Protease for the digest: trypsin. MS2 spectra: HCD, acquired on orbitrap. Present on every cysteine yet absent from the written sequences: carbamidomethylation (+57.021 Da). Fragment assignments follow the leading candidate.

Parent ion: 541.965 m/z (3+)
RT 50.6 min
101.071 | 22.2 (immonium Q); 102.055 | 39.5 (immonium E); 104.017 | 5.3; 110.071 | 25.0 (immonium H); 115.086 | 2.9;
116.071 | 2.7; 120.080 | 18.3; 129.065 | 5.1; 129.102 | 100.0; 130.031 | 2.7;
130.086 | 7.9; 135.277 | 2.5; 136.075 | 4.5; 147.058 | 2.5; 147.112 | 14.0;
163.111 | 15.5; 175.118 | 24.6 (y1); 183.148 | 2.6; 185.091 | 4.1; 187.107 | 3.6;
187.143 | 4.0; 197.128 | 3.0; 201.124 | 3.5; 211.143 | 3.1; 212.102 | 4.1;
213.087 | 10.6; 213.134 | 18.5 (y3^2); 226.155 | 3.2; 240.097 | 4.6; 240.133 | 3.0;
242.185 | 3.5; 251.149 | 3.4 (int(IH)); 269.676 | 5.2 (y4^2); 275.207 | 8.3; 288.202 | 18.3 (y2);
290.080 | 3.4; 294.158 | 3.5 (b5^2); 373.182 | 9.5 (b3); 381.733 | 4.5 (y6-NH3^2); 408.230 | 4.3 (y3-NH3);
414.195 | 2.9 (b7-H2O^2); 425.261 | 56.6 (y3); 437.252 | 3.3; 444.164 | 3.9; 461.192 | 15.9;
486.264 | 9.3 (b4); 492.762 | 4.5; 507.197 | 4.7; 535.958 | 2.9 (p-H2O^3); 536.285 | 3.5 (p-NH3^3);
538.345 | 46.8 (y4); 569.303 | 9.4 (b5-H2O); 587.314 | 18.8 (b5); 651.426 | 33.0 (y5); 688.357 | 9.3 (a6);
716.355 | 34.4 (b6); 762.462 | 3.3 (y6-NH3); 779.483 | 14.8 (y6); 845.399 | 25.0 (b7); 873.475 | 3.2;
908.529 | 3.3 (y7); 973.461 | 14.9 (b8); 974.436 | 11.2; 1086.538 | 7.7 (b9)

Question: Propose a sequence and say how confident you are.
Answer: TRDLTEEQLIHLR - very strong

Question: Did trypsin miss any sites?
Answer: 1, after R2.

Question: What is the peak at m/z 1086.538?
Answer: That's b9 at m/z 1086.538, in other words the first 9 residues (TRDLTEEQL), charge 1+.

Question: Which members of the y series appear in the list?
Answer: y1, y2, y3, y4, y5, y6 and y7.

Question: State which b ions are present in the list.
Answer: b3, b4, b5, b6, b7, b8 and b9.